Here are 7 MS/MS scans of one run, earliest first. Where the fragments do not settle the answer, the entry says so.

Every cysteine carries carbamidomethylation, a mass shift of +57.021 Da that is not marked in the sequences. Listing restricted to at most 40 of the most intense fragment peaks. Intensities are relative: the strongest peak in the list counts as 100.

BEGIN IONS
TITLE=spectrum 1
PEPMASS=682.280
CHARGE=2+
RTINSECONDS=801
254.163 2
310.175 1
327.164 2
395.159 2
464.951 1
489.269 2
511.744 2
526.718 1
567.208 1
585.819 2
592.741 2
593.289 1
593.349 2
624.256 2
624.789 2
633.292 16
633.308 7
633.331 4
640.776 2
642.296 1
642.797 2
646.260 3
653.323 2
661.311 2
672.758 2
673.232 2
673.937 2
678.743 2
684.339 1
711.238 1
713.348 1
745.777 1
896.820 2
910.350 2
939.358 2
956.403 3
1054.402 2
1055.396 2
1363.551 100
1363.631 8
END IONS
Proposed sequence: SREGNS(ph)VEDYK 0.45; alternatively S(ph)REGNSVEDYK 0.45
These differ only in where the modification sits.
From protein: SLIT and NTRK-like protein 5 (SLITRK5, O94991)
Peaks accounted for, assuming the first:
- 310.175: y2
- 653.323: y5
- 327.164: y5(2+)
- 711.238: b6
- 939.358: b8
- 1054.402: b9
- 956.403: b9-H3PO4
- 633.292: precursor-H3PO4(2+)
- 1363.551: precursor

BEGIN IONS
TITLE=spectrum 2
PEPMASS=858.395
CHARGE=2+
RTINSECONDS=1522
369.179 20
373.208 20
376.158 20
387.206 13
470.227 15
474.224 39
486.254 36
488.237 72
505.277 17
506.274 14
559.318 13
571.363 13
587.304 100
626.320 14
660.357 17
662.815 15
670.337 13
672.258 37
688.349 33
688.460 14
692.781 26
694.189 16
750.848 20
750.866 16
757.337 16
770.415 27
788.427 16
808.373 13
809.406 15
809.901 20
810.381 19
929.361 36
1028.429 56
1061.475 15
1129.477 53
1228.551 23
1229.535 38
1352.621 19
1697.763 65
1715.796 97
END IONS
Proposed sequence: TDTGIVTVEQSPS(ph)SSK 0.30; alternatively TDTGIVTVEQS(ph)PSSSK 0.25; alternatively TDTGIVTVEQSPSSS(ph)K 0.15; alternatively TDTGIVTVEQSPSS(ph)SK 0.15
These differ only in where the modification sits.
From protein: Biorientation of chromosomes in cell division protein 1-like 1 (BOD1L1, Q8NFC6)
Peaks accounted for, assuming the first:
- 672.258: y6
- 929.361: y8
- 1028.429: y9
- 1129.477: y10
- 1228.551: y11
- 488.237: b5
- 587.304: b6
- 688.349: b7
- 470.227: b5-H2O
- 670.337: b7-H2O
- 660.357: a7
- 809.406: precursor-H3PO4(2+)
- 809.901: precursor-H3PO4(2+) 13C

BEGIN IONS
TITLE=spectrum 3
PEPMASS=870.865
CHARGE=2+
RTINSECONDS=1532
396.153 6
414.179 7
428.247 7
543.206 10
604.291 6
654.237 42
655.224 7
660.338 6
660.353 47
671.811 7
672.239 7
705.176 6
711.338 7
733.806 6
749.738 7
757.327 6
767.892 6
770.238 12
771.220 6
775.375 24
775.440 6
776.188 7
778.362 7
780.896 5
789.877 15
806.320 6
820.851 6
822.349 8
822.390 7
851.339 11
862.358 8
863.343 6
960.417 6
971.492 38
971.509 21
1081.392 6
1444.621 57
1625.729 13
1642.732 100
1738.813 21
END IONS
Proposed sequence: SS(ph)QEEEPVDPQLM(ox)R 0.60; alternatively S(ph)SQEEEPVDPQLM(ox)R 0.30
These differ only in where the modification sits.
From protein: Pre-B-cell leukemia transcription factor 2 (PBX2, P40425)
Peaks accounted for, assuming the first:
- 660.353: y5
- 775.375: y6
- 971.492: y8
- 770.238: b6
- 1081.392: b9
- 778.362: y13-H3PO4(2+)
- 543.206: b5-H3PO4
- 672.239: b6-H3PO4
- 862.358: precursor-NH3(2+)

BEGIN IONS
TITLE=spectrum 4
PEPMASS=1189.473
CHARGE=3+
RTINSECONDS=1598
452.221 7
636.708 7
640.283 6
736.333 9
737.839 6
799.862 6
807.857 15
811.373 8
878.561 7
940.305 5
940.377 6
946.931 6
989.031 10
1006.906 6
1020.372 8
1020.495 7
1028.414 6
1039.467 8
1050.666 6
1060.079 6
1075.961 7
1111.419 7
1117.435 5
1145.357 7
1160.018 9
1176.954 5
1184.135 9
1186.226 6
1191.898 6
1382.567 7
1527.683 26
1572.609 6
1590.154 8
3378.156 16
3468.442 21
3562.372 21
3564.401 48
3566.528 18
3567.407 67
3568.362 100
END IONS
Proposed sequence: (pyro)-QGGY(ph)SQSNYNSPGSGQNYSGPPSSYQSSQGGYGR 0.30; alternatively (pyro)-QGGYSQSNY(ph)NSPGSGQNYSGPPSSYQSSQGGYGR 0.25
These differ only in where the modification sits.
Peaks accounted for, assuming the first:
- 452.221: y4
- 811.373: y8
- 1527.683: y15
- 807.857: y16(2+)
- 1145.357: b10-NH3

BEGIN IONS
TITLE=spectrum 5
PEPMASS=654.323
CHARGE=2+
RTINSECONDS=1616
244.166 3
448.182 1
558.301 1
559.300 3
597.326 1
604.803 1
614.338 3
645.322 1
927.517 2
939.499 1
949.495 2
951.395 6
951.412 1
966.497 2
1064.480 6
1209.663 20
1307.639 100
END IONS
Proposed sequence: RGS(ph)SPGSLEIPK 0.65; alternatively RGSS(ph)PGSLEIPK 0.20; alternatively RGSSPGS(ph)LEIPK 0.05
These differ only in where the modification sits.
From protein: Ral GTPase-activating protein subunit alpha-1 (RALGAPA1, Q6GYQ0)
Peaks accounted for, assuming the first:
- 244.166: y2
- 927.517: y9
- 951.395: b9
- 1064.480: b10
- 966.497: b10-H3PO4
- 645.322: precursor-H2O(2+)
- 1307.639: precursor

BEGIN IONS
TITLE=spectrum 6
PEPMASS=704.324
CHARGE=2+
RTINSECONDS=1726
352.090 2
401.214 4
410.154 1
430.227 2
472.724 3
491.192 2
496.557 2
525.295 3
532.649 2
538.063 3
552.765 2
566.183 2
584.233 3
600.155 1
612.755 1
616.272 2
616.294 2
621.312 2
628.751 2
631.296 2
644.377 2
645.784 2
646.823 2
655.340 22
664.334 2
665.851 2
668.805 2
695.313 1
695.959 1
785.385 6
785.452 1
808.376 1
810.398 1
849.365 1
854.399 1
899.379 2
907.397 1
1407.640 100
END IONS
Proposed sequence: WRLS(ph)PGETPER 0.90
Modifications: phosphorylation on S4; Theoretical neutral mass: 1406.6344 Da; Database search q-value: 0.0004; From protein: Phostensin (PPP1R18, Q6NYC8)
Peaks accounted for:
- 401.214: y3
- 631.296: y5
- 785.385: y7
- 854.399: y8-H3PO4
- 525.295: b4-H3PO4
- 655.340: precursor-H3PO4(2+)
- 695.313: precursor-H2O(2+)
- 1407.640: precursor

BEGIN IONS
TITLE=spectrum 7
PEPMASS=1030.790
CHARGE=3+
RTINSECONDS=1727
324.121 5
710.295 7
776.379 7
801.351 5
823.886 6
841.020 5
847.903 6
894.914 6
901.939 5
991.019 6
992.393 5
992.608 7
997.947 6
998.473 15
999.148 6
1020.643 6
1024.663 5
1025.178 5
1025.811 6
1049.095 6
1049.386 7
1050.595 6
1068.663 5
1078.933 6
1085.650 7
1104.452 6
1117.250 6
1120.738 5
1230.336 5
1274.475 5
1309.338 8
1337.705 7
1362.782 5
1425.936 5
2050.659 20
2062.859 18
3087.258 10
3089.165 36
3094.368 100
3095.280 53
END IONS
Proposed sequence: S(ph)TLESEKPGSPEAAETSPPSNIIDHCEK 0.20; alternatively STLESEKPGS(ph)PEAAETSPPSNIIDHCEK 0.20; alternatively STLES(ph)EKPGSPEAAETSPPSNIIDHCEK 0.10
These differ only in where the modification sits.
Peaks accounted for, assuming the first:
- 801.351: y6
- 997.947: y18(2+)
- 2062.859: b20
- 992.393: b9-NH3
- 998.473: b10-H3PO4

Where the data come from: In terms of species, the sample is from Homo sapiens. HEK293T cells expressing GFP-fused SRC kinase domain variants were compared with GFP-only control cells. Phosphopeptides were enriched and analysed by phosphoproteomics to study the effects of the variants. Sample conditions: strain: HEK293T; material: cell lysate; extract: TiO2 phosphopeptide enrichment. Enzymatic digestion was performed using trypsin.